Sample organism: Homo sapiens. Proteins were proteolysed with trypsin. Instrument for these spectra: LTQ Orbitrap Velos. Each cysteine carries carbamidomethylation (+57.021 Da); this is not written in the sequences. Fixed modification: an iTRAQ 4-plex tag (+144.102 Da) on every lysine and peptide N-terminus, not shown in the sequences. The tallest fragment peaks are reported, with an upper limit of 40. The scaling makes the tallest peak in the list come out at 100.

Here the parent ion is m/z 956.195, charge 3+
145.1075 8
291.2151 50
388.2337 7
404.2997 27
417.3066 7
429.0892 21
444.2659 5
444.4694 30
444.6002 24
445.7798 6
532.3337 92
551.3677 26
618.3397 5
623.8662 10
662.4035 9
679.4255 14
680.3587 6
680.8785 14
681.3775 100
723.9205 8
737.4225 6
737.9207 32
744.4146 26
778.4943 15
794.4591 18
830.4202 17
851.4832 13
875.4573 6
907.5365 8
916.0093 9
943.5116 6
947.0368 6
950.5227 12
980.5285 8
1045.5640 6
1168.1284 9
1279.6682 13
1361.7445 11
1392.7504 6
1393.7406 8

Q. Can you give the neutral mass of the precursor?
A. That works out to 2865.563 Da: (m/z − 1.00728) × 3.

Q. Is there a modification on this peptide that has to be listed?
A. No modifications to list.

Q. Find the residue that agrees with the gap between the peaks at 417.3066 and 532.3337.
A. Subtraction gives 115.0271, which matches the residue mass of aspartate (D) (115.0269).

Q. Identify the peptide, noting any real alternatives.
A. KDPDMVKDIINEEEVQFLK [confident, 99%]

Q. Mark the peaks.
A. 681.3775 is b8^2+; 532.3337 is b2; 291.2151 is y1; 737.9207 is b9^2+; 404.2997 is y2; 551.3677 is y3; 744.4146 is b4; 794.4591 is b10^2+; 830.4202 is int(PDMVKD); 778.4943 is y5; 679.4255 is y4; 1279.6682 is y9; 851.4832 is b11^2+; 950.5227 is precursor-17^3+; 1361.7445 is b8; 623.8662 is b7^2+; 1168.1284 is y17^2+; 662.4035 is y4-17; 916.0093 is b12^2+; 980.5285 is b13^2+; 907.5365 is y6; 417.3066 is b1; 388.2337 is int(KD); 1392.7504 is y10; 875.4573 is b5; 947.0368 is y13^2+; 618.3397 is int(DMVK)

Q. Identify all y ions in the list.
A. y1, y2, y3, y4, y5, y6, y9, y10, y13 and y17.

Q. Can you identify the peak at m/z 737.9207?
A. The ion at m/z 737.9207 is b9^2+, corresponding to the first 9 residues (KDPDMVKDI), charge 2+.